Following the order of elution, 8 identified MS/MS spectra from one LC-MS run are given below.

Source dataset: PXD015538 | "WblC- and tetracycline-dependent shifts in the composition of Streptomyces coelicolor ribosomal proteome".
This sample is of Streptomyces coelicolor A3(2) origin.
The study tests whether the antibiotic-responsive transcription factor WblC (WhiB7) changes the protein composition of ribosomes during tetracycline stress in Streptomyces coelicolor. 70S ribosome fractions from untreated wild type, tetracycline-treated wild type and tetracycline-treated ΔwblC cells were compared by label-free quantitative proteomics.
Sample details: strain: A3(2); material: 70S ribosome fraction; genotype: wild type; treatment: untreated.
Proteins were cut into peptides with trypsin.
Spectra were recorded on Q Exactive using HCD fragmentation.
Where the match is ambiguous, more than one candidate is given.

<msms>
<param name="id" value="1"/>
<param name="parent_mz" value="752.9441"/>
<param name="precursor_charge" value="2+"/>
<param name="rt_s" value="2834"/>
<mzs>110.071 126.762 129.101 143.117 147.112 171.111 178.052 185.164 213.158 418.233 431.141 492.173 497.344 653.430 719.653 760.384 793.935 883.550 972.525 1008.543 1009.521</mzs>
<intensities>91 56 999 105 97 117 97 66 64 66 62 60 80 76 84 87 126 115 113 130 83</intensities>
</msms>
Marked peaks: y1 +K 147.112, y4 +GDV 418.233, y8 1008.543, b2 +IG 171.111, b5 +VKV 497.344, y1-H2O 129.101, a2 143.117
Proposed peptide: IGVKVWIYKGDVK - 0.90
Calculated monoisotopic mass: 1503.8813 Da
Share of listed intensity explained: 57%
From protein: Small ribosomal subunit protein uS3 (rpsC, Q9L0D4)

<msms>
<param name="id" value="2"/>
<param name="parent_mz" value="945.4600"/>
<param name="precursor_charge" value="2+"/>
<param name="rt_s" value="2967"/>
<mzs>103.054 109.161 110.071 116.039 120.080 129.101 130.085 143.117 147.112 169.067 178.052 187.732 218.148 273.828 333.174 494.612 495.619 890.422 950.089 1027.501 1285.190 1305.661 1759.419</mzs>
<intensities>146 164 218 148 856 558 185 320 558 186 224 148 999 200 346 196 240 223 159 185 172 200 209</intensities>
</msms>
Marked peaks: y1 +K 147.112, y2 +A 218.148, y3 +D 333.174, y9 890.422, y10 +H 1027.501, y1-H2O 129.101, y1-NH3 130.085, a2 143.117, immonium H 110.071, immonium F 120.080
Proposed peptide: GIFGSVNTSHGC(+57.02)VGLADAK - 0.90
Calculated monoisotopic mass: 1888.9101 Da
Share of listed intensity explained: 65%
From protein: Lipoprotein (SCO4934, Q9EWW2)

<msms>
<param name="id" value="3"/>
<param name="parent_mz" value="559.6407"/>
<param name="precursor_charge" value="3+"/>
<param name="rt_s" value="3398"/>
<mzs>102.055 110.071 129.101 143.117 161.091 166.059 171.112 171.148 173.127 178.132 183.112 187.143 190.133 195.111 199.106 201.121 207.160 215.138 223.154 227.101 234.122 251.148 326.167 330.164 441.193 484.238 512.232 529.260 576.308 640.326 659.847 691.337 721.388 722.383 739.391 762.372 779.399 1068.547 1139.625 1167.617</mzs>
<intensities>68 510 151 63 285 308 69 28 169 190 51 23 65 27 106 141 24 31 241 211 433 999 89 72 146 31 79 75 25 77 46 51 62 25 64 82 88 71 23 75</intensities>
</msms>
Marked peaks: y2 +AA 161.091, b2 +LH 251.148, b5 +PEV 576.308, b6 +D 691.337, b7 +A 762.372, b12^2+ 659.847, a2 223.154, int VA-CO 143.117, int VA 171.112, int SI-CO 173.127, int SI-H2O 183.112, int PE-CO 199.106, int SI 201.121, int PE 227.101, int PEV 326.167, int SIE 330.164, int PEVD 441.193, int PEVDA 512.232, int PEVDAK 640.326, immonium E 102.055, immonium H 110.071
Proposed peptide: LHPEVDAKVSIEVVAA - 0.90
Calculated monoisotopic mass: 1675.9145 Da
Share of listed intensity explained: 67%
From protein: Large ribosomal subunit protein bL9 (rplI, Q9X8U5)

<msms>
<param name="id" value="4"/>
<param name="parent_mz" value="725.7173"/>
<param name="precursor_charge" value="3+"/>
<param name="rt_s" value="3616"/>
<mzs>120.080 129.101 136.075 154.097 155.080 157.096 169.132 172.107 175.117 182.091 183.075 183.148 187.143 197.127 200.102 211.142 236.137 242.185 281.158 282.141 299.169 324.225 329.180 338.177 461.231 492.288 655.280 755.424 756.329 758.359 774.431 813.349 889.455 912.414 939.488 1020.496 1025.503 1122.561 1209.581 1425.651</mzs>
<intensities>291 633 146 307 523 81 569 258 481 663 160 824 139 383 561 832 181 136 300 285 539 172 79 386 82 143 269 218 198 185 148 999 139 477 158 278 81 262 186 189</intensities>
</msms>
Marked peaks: y1 +R 175.117, y2 +Y 338.177, y5 +GME 655.280, y6 +T 756.329, y7 +G 813.349, y8 +V 912.414, y9 +L 1025.503, y10 +P 1122.561, y11 +S 1209.581, y13 +SE 1425.651, b2 +QA 200.102, b3 +V 299.169, b2-H2O 182.091, b2-NH3 183.075, b3-H2O 281.158, b3-NH3 282.141, a2 172.107, int VG-CO 129.101, int VG 157.096, int VP-CO 169.132, int PL-CO 183.148, int VP 197.127, int PL 211.142, int IK 242.185, int PLI 324.225, immonium Y 136.075
Proposed peptide: QAVPLIKSESPLVGTGMEYR - 0.99
Calculated monoisotopic mass: 2174.1405 Da
Share of listed intensity explained: 78%
From protein: DNA-directed RNA polymerase subunit beta (rpoB, Q9L0L0)

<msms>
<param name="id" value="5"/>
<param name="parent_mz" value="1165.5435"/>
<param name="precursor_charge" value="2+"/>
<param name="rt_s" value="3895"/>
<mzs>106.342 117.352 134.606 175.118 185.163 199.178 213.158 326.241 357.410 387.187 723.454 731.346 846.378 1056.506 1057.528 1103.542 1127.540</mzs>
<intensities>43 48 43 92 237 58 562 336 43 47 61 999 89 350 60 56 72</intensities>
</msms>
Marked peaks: y1 +R 175.118, y6 731.346, y7 +D 846.378, y9 +PL 1056.506, y10 +A 1127.540, b2 +IV 213.158, b3 +L 326.241, a2 185.163
Proposed peptide: IVLISDGEDTC(+57.02)APLDPC(+57.02)EVAR - 0.90
Calculated monoisotopic mass: 2329.0930 Da
Share of listed intensity explained: 86%
From protein: Secreted protein (SCO6225, O86590)

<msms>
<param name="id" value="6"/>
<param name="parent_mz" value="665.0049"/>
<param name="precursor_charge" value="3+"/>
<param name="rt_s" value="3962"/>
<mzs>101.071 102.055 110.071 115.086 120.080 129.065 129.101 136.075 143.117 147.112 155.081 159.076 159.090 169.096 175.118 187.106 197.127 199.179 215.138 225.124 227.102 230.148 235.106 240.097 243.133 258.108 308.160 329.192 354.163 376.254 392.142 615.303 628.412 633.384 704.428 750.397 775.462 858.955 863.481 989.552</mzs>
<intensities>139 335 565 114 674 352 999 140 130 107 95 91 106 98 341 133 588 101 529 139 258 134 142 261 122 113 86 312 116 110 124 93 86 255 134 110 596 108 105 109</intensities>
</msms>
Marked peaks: y1 +K 147.112, y3 +TK 376.254, y6 +SGL 633.384, y7 +A 704.428, y8 +A 775.462, y10 +DV 989.552, b2 +EL 243.133, y1-H2O 129.101, b2-H2O 225.124, b3-H2O 354.163, a1 102.055, a2 215.138, int DFE 392.142, immonium Q 101.071, immonium F 120.080
Proposed peptide: ELEQIDFEDVAASGLTKK - 0.90
Calculated monoisotopic mass: 1992.0052 Da
Share of listed intensity explained: 49%
From protein: Small ribosomal subunit protein uS2 (rpsB, O31212)

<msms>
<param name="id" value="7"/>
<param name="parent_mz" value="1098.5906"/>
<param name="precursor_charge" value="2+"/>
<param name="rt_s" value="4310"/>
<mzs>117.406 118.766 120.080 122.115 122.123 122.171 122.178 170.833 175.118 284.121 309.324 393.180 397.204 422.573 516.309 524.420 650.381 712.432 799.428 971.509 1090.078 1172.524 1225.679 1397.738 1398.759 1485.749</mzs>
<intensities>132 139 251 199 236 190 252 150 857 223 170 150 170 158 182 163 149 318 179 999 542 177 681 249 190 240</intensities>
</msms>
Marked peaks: y1 +R 175.118, y4 +LVE 516.309, y7 +PGE 799.428, y11 1225.679, b6 712.432, b9 +SGD 971.509, prec-NH3^2+ 1090.078, int PGE 284.121, int LPGE 397.204
Proposed peptide: RVTIIESGDAELLPGELVER - 0.90
Calculated monoisotopic mass: 2195.1798 Da
Share of listed intensity explained: 57%
From protein: DNA-directed RNA polymerase subunit beta' (rpoC, Q8CJT1)

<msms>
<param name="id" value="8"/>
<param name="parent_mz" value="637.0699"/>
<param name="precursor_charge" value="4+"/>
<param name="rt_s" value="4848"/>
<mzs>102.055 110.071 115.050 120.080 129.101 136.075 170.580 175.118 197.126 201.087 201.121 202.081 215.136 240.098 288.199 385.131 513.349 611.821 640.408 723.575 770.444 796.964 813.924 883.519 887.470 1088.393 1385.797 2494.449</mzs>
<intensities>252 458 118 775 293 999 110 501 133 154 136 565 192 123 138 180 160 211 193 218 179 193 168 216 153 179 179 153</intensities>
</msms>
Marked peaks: y4 513.349, y6 +QE 770.444, y7 +L 883.519, y10^2+ +SHD 611.821, y14^2+ 813.924, y15^2+ +F 887.470, b2 +SN 202.081, y1-H2O 129.101, b4-NH3 385.131, immonium E 102.055, immonium H 110.071, immonium F 120.080, immonium Y 136.075
Proposed peptide: SNAELEQFAYVASHDLQEPLRK - 0.90
Calculated monoisotopic mass: 2544.2609 Da
Share of listed intensity explained: 63%
From protein: histidine kinase (SCO0871, Q9RD38)